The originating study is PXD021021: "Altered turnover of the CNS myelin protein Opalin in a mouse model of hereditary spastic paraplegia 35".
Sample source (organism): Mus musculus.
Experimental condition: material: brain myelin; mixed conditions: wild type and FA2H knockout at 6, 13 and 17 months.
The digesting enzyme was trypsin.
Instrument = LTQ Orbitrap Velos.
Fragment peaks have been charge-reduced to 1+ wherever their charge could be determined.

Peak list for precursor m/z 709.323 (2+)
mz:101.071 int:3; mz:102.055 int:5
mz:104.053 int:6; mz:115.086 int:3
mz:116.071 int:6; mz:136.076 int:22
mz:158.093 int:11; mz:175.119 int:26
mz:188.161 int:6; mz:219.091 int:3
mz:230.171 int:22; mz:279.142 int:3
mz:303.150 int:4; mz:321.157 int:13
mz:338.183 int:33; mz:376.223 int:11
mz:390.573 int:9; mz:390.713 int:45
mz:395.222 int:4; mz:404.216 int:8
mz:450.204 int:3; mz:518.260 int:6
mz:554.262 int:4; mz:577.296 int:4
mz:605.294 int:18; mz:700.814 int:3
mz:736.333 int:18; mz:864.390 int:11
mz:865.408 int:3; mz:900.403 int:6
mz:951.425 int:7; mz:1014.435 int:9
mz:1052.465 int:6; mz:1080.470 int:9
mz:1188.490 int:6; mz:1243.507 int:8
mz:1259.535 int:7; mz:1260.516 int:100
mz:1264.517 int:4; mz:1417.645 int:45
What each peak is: {"175.119": "y1", "338.183": "y2", "554.262": "y4", "1014.435": "y8", "404.216": "b1", "518.260": "b2", "605.294": "b3", "736.333": "b4", "864.390": "b5", "951.425": "b6", "1080.470": "b7", "158.093": "y1-NH3", "321.157": "y2-NH3", "450.204": "y3-NH3", "376.223": "a1", "577.296": "a3", "1052.465": "a7", "700.814": "prec-NH3²⁺", "1417.645": "prec", "101.071": "imm(Q)", "102.055": "imm(E)", "104.053": "imm(M)", "136.076": "imm(Y)", "230.171": "cleaved tag"}
First choice: (+229.16)-C(+71.04)NSMQSEYR [firm]
PTMs: a TMT 6/10/11-plex tag on the N-terminus and propionamide on C1
Theoretical neutral mass: 1416.6329 Da
Explained intensity: 58%
Backbone bonds with an ion: 8 of 8
Protein's organism: Mus musculus
Neutral mass: 1416.631 Da